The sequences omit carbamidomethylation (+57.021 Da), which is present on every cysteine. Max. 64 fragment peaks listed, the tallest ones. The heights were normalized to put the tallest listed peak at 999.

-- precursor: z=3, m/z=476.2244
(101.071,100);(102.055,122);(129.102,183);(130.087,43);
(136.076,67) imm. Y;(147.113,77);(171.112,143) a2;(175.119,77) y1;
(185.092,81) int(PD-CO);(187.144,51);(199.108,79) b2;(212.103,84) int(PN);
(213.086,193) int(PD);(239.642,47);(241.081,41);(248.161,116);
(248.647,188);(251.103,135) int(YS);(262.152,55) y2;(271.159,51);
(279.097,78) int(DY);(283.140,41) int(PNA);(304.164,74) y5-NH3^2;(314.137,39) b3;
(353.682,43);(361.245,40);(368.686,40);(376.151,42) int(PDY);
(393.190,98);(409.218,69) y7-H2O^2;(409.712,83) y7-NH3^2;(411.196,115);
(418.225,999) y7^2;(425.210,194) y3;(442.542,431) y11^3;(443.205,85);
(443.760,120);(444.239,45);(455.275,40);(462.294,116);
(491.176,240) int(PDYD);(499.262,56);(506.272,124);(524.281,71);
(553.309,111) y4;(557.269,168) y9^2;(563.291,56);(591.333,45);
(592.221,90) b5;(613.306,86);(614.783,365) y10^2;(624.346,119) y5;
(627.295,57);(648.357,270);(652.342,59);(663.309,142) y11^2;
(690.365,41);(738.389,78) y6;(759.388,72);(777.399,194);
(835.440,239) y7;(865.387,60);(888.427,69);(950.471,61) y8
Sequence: TPDYDPNAKYSR
Confidence: 0.99
Next best: n/a
Mods: none
Chemical formula: C62H91N17O22
Precursor error: -0.8 ppm
Intensity explained: 60%
Backbone bonds with an ion: 11 of 11
Order not fixed by the main ion series: none
Probable co-eluting peptide: ATHTIQEGETLTK (3+), giving y1 147.113, y2 248.161, y3 361.245, b4 411.196, y4 462.294, b5 524.281, y5 591.333, y6 648.357, b6 652.342, y7 777.399

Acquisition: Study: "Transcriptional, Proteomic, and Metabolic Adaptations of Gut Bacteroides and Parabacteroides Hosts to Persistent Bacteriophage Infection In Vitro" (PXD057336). Digestion protease: trypsin. Data were collected with HCD fragmentation on Orbitrap Exploris 480.